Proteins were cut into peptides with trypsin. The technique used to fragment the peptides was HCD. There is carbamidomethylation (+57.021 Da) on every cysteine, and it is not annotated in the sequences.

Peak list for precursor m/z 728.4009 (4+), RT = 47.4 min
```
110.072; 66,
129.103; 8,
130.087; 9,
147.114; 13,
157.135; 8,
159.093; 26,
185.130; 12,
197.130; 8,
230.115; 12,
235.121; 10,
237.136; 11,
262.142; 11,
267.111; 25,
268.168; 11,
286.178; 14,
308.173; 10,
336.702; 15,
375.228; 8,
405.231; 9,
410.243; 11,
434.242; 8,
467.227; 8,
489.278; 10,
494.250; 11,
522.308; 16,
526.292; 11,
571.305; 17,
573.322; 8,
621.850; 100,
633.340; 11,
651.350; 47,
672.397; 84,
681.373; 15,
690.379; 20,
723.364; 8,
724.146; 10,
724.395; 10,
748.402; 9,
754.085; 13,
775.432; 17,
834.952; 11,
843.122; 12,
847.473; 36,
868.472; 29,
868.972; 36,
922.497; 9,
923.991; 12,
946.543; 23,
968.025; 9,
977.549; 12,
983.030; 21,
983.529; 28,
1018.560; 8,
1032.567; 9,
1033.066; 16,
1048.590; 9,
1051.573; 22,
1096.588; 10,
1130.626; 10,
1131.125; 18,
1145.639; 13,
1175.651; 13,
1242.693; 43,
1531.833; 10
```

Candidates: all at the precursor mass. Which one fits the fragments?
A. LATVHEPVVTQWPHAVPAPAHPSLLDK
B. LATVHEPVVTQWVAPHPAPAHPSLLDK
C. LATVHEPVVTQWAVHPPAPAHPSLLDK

C (LATVHEPVVTQWAVHPPAPAHPSLLDK).

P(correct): 99%
Labelled peaks:
- y1 +K, 147.114
- y2 +D, 262.142
- y3 +L, 375.228
- y6 +PSL, 672.397
- y6++, 336.702
- y7++ +H, 405.231
- y9 +PA, 977.549
- y9++, 489.278
- y10 +A, 1048.590
- y11 +P, 1145.639
- y11++, 573.322
- y12 +P, 1242.693
- y12++, 621.850
- y13++ +H, 690.379
- y15++ +AV, 775.432
- y16++ +W, 868.472
- y18++ +TQ, 983.030
- y19++ +V, 1032.567
- y21++ +PV, 1130.626
- y21+++, 754.085
- b2 +LA, 185.130
- b3 +T, 286.178
- b5 +VH, 522.308
- b6 +E, 651.350
- b7 +P, 748.402
- b8 +V, 847.473
- b9 +V, 946.543
- b11 +TQ, 1175.651
- b12++ +W, 681.373
- b14 +AV, 1531.833
- b15++ +H, 834.952
- b20++, 1051.573
- y1-H2O, 129.103
- y1-NH3, 130.087
- y17-NH3++, 923.991
- b3-H2O, 268.168
- b6-H2O, 633.340
- a2, 157.135
- prec-NH3++++, 724.146
- internal PV, 197.130
- internal TQ, 230.115
- internal HP, 235.121
- internal VH, 237.136
- internal HE, 267.111
- internal AVH, 308.173
- internal PPAPA, 434.242
- internal TVHE, 467.227
- internal PSLLD, 526.292
- internal PPAPAH, 571.305
- imm(H), 110.072
- imm(W), 159.093
- prec-NH3++++ iso1, 724.395
- y16++ iso1, 868.972
- y18++ iso1, 983.529
- y19++ iso1, 1033.066
- y21++ iso1, 1131.125